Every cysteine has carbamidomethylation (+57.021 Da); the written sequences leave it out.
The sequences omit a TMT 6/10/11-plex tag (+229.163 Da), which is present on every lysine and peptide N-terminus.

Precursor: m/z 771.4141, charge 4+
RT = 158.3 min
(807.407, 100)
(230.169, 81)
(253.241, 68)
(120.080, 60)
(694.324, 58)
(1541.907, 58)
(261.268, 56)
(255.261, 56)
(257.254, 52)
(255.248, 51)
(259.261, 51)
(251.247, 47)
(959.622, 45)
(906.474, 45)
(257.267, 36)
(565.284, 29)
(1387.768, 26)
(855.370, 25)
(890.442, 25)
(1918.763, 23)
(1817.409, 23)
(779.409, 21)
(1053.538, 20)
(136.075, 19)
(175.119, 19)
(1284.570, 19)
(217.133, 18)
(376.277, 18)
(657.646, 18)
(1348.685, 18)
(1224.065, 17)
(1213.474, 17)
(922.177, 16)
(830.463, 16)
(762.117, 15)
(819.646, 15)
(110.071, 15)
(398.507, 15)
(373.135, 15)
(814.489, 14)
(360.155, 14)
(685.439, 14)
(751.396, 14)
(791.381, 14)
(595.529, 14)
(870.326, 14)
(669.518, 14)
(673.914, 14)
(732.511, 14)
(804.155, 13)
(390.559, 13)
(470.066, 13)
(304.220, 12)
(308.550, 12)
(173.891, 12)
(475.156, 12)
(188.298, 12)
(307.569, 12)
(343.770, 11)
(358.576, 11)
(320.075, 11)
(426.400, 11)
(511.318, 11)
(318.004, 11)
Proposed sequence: GYDELVFPPMYDEAGPLPEKK
Reliability: 90%
Modifications: only the fixed ones
Calculated monoisotopic mass: 3081.6341 Da
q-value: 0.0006
From protein: Uncharacterized protein (MGAL_10B024301, A0A8B6CP08)
Peak identities:
m/z 376.277: y1
m/z 959.622: y4
m/z 1541.907: y10
m/z 565.284: b3
m/z 694.324: b4
m/z 807.407: b5
m/z 906.474: b6
m/z 1053.538: b7
m/z 779.409: a5
m/z 373.135: internal DEAG
m/z 120.080: immonium F
m/z 136.075: immonium Y
m/z 230.169: tag ion

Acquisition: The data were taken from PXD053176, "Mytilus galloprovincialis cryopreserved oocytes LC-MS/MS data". Sample species: Mytilus galloprovincialis. The sample: material: oocytes; multiplexed conditions: seawater control, DMSO 1.5 M, ethylene glycol 1.5 M, each cryoprotectant with flash freezing or monitored slow freezing; fraction: 5. Proteolytic enzyme: trypsin. Spectrometer: LTQ Orbitrap Elite.